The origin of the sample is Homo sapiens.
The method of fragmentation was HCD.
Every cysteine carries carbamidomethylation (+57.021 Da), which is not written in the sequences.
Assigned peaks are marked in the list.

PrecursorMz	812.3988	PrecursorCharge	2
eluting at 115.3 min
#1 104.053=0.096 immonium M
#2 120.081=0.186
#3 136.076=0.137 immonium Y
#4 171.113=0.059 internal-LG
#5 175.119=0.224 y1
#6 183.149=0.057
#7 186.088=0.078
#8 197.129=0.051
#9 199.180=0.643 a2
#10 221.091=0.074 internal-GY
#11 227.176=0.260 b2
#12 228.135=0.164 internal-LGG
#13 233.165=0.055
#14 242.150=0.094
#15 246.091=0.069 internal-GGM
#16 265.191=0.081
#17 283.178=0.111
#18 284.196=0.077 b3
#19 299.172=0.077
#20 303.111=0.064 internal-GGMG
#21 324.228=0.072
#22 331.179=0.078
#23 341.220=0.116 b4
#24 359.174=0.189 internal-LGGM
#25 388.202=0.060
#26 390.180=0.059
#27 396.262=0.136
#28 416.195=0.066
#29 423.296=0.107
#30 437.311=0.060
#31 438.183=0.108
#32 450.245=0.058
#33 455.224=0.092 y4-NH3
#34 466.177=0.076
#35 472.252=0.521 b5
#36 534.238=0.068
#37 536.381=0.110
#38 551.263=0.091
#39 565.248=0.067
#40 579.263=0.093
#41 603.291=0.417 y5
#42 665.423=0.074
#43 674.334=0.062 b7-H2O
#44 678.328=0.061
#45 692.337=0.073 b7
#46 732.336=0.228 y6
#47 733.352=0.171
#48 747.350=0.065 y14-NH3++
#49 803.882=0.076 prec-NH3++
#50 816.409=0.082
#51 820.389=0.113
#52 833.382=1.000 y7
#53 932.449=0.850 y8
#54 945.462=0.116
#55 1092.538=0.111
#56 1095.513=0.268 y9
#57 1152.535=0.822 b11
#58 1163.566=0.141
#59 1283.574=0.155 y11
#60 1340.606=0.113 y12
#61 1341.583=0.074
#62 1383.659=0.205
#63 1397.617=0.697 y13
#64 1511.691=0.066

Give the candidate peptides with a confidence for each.
ILGGMGYVTEMPAER - 0.99

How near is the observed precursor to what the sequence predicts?
Taking 812.3971 as the calculated m/z, the error equals +2.1 ppm.

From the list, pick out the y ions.
y1, y5, y6, y7, y8, y9, y11, y12 and y13.

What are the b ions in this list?
b2, b3, b4, b5, b7 and b11.

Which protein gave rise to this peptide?
Short-chain specific acyl-CoA dehydrogenase, mitochondrial (ACADS, P16219), residues 366 to 380.